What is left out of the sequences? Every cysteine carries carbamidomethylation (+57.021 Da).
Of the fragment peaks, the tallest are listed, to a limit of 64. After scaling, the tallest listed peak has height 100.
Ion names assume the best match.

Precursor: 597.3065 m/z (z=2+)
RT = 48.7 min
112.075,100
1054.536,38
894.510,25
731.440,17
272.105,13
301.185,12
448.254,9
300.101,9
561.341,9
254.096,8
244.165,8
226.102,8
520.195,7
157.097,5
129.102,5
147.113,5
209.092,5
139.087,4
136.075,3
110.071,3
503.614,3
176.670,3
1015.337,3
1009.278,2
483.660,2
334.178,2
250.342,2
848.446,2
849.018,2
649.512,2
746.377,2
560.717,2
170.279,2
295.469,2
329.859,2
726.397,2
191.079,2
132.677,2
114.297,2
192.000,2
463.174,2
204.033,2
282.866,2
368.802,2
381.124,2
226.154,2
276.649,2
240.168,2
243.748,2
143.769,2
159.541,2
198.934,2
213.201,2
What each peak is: 147.113 is y_1+ +K | 244.165 is y_2+ +P | 301.185 is y_3+ +G | 448.254 is y_4+ +F | 561.341 is y_5+ +L | 731.440 is y_7+ +GI | 894.510 is y_8+ +Y | 1054.536 is y_9+ +C | 300.101 is b_2+ +[Acetyl]-PC | 463.174 is b_3+ +Y | 520.195 is b_4+ +G | 129.102 is y_1-H2O+ | 226.154 is y_2-H2O+ | 112.075 is a_1+ | 272.105 is a_2+ | 334.178 is internal-YGI | 381.124 is internal-CYG | 136.075 is imm. Y
ID: [Acetyl]-PCYGILFGPK
Estimated confidence: 99%
Mods: acetylation on the N-terminus
Molecular formula: C57H84N12O14S
Calculated monoisotopic mass: 1192.5951 Da
Error: +2.8 ppm
Explained intensity: 74%
Cleavages seen: 9 of 9

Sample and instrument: The specimen is from Homo sapiens. Digestion protease: trypsin. Fragment ions were generated by HCD.